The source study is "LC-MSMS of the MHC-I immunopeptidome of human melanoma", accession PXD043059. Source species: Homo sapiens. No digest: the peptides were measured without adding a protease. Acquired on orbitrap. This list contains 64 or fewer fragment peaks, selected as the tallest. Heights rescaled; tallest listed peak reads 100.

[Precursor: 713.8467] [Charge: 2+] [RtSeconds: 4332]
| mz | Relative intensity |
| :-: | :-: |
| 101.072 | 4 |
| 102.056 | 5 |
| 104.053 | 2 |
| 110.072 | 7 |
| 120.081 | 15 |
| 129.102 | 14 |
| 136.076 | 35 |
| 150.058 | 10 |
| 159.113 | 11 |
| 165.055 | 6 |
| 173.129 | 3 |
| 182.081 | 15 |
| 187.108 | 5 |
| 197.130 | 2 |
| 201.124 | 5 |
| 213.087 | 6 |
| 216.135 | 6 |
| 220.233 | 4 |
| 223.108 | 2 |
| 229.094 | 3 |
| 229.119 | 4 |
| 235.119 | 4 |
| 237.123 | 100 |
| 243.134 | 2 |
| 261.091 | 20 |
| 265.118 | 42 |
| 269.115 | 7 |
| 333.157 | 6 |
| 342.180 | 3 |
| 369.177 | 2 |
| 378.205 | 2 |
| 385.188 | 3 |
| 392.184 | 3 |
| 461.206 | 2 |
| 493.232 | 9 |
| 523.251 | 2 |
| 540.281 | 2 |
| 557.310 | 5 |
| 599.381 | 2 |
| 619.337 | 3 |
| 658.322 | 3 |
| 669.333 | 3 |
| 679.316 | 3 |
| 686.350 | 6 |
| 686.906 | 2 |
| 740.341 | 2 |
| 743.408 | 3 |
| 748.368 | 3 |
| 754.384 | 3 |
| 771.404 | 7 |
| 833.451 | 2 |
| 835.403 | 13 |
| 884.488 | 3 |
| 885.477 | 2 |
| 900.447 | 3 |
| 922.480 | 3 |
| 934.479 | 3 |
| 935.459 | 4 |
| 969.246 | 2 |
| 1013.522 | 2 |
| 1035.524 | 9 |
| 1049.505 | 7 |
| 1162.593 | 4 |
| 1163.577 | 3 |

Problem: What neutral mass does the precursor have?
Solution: 1425.679 Da, from (m/z − 1.00728) × 2.

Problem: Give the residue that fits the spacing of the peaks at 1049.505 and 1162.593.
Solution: Here the gap is 113.088, a match for leucine or isoleucine (L/I) with its residue mass of 113.084.

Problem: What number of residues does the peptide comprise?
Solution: It has 12 residues.

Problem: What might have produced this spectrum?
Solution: TYLDVSKNNIEM
Confidence: 99%
Lower-ranked matches: none

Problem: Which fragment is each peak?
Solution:
- a2, 237.12
- b2, 265.12
- imm Y, 136.08
- y2-H2O, 261.09
- y7, 835.40
- internal VS-CO, 159.11
- y1, 150.06
- b9, 1035.52
- b4, 493.23
- y9, 1049.51
- internal SK, 216.14
- imm E, 102.06
- internal LD-CO, 201.12
- internal VS, 187.11
- internal LD, 229.12
- y10, 1162.59
- y8, 934.48
- internal NNI, 342.18
- internal NN, 229.09
- y3, 392.18
- y6, 748.37
- b6, 679.32
- internal IE, 243.13
- imm M, 104.05
- b3, 378.21

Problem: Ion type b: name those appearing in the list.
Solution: b2, b3, b4, b6 and b9.

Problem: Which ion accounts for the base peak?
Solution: m/z 237.123 = a2; the first 2 residues (TY), charge 1+, minus CO.

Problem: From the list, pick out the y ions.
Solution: y1, y3, y6, y7, y8, y9 and y10.